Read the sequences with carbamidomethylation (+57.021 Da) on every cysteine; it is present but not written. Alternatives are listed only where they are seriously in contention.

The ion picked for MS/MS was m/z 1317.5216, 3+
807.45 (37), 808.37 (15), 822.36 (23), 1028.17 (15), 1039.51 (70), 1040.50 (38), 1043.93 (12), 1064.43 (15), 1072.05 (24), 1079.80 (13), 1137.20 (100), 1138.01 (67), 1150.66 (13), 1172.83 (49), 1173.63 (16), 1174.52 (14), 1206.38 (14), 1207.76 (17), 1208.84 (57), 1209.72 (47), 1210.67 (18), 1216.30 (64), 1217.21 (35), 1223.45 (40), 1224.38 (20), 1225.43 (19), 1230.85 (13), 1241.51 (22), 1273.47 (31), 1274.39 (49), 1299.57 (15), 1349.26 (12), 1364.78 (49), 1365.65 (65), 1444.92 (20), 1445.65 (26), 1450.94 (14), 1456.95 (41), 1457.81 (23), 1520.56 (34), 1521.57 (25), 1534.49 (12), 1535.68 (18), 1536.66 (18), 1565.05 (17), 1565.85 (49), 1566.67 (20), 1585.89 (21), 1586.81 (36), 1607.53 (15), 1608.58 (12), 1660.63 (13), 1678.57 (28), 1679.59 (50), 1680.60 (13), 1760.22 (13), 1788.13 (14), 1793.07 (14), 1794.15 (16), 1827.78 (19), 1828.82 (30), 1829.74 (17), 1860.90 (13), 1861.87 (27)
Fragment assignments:
y14^2: 807.45
y20^2: 1137.20
y21^2: 1172.83
y22^2: 1216.30
y25^2: 1364.78
y26^2: 1444.92
y29^2: 1565.05
b7: 822.36
b11: 1223.45
b14: 1520.56
b15: 1607.53
b16: 1678.57
b29^2: 1585.89
b34^2: 1860.90
b16-H2O: 1660.63
b11+i: 1224.38
b14+i: 1521.57
b15+i: 1608.58
Peptide: ELCGDSCPGSCPSLSAPEGCESACREGCVCDAGFVL, 90%
Elemental formula: C155H244N46O61S7
Monoisotopic mass: 3949.5450 Da
Matched intensity: 33%
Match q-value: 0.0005
Taxon: Homo sapiens
Stretches of unproven order: E1-C7, P8-S10, P12-L14, P17-S22, A23-V29, C30-F34, V35-L36

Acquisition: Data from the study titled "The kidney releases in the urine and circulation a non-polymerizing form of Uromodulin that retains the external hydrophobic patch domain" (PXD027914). Species of origin: Homo sapiens. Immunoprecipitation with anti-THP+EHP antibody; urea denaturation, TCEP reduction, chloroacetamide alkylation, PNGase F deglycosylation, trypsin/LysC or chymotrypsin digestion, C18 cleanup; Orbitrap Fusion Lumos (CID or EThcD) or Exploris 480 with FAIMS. Sample details: method: Orbitrap Fusion Lumos, chymotrypsin digest, CID. The peptides come from proteins digested with chymotrypsin. Fragmentation | CID. Expect fragment mass errors of up to 0.5 m/z.